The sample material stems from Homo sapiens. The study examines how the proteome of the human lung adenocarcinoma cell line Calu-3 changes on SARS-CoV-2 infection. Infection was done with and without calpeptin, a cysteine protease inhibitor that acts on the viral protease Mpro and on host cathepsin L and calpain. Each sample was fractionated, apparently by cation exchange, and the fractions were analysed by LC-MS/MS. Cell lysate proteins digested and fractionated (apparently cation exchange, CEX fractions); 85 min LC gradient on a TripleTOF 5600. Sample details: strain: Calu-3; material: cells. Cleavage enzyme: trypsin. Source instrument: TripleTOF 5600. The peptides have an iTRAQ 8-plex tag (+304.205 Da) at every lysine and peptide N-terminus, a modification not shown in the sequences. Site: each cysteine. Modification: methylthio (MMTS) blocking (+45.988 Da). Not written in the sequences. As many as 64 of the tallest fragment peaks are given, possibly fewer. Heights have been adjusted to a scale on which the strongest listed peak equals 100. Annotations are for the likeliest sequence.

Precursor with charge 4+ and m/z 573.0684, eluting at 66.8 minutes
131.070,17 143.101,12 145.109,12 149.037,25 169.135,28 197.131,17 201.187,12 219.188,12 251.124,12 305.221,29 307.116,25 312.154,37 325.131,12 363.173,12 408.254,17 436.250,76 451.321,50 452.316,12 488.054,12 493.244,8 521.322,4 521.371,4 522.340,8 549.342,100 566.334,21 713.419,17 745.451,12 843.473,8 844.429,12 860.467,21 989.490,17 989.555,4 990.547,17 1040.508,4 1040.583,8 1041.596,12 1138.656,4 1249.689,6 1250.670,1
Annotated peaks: 451.32 -> y(1) +K; 713.42 -> y(3) +FD; 1040.58 -> y(6) +PVM; 436.25 -> b(1) +M; 549.34 -> b(2) +L; 1249.69 -> b(8); 169.14 -> int(PV-CO); 197.13 -> int(PV)
Best candidate: MLPVDEFLPVMFDK [almost certain]
Modifications: only the fixed ones | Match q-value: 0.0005 | From protein: Procollagen galactosyltransferase 1 (COLGALT1, Q8NBJ5) | Residues: 518-531 | Species: Homo sapiens | Measured neutral mass: 2288.244 Da